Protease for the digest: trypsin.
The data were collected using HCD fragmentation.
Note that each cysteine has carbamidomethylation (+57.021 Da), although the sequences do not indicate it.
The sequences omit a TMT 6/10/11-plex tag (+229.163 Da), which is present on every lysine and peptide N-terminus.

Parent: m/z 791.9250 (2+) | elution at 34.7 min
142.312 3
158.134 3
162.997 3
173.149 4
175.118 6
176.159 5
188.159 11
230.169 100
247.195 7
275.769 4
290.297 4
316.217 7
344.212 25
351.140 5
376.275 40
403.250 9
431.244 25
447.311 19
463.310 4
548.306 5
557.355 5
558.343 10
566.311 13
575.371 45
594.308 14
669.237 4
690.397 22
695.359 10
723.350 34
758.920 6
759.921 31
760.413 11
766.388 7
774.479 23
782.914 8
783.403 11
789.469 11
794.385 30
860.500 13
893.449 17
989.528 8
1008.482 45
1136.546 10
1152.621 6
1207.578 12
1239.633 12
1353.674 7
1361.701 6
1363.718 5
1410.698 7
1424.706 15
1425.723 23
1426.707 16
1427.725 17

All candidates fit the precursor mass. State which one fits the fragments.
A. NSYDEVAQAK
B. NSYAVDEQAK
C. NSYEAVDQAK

C, that is, NSYEAVDQAK.

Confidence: 99%
Labelled peaks: 376.275 [y1 +K]; 447.311 [y2 +A]; 575.371 [y3 +Q]; 690.397 [y4 +D]; 789.469 [y5 +V]; 860.500 [y6 +A]; 1152.621 [y8 +YE]; 1239.633 [y9 +S]; 344.212 [b1 +N]; 431.244 [b2 +S]; 594.308 [b3 +Y]; 723.350 [b4 +E]; 794.385 [b5 +A]; 893.449 [b6 +V]; 1008.482 [b7 +D]; 1136.546 [b8 +Q]; 1207.578 [b9 +A]; 558.343 [y3-NH3]; 316.217 [a1]; 403.250 [a2]; 566.311 [a3]; 695.359 [a4]; 766.388 [a5]; 782.914 [precursor-H2O²⁺]; 783.403 [precursor-NH3²⁺]; 230.169 [whole tag]